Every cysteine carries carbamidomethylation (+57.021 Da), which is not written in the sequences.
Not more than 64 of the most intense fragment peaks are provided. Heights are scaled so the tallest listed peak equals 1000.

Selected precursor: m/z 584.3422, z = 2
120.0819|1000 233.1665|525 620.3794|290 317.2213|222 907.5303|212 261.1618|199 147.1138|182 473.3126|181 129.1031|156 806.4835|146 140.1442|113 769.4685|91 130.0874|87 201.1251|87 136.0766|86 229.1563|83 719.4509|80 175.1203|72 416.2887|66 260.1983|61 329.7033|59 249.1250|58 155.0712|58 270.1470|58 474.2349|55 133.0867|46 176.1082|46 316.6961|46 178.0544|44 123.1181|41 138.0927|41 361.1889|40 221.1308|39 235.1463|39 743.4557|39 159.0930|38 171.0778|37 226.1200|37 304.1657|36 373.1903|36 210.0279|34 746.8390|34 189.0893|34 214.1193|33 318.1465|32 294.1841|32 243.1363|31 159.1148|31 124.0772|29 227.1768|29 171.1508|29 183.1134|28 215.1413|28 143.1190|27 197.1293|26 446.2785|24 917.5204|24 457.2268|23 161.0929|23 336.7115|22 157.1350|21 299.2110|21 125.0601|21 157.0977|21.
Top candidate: LFTSVFGVGLK (99%)
Mods: none; Precursor error: -0.1 ppm; Intensity explained: 68%; Backbone bonds with an ion: 9 of 10; Protein: DNA nucleotidylexotransferase (DNTT, P04053); Protein's organism: Homo sapiens; Observed mass: 1166.670 Da; Residues whose order the peaks leave open: L1-F2
Ion assignments: 120.0819 [imm. F]; 129.1031 [y1-H2O]; 130.0874 [y1-NH3]; 147.1138 [y1]; 157.0977 [int(GV)]; 161.0929 [int(TS-CO)]; 171.0778 [int(TS-H2O)]; 189.0893 [int(TS)]; 214.1193 [int(GVG)]; 221.1308 [int(FT-CO)]; 233.1665 [a2]; 249.1250 [int(FT)]; 260.1983 [y2]; 261.1618 [b2]; 299.2110 [y3-H2O]; 304.1657 [int(VFG)]; 317.2213 [y3]; 361.1889 [int(FGVG)]; 416.2887 [y4]; 473.3126 [y5]; 620.3794 [y6]; 719.4509 [y7]; 806.4835 [y8]; 907.5303 [y9]

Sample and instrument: The sample was obtained from Homo sapiens. Proximity-labelling proteomics to find proteins interacting with the Kv1.3 potassium channel in Jurkat T cells. TurboID was fused to the N or C terminus of Kv1.3, or to a C-terminal fusion lacking the PDZ-binding motif, and stably expressed. Biotinylated proteins (streptavidin pull-down) and whole-cell proteomes were compared with untransduced control cells (n=3 per group). Conditions of this sample: strain: Jurkat clone E6-1; material: cells; medium: RPMI-1640 with 10% FBS. Digested with trypsin. Analysis was carried out on Q Exactive. Charge deconvolution was applied to those fragments whose charge was readable.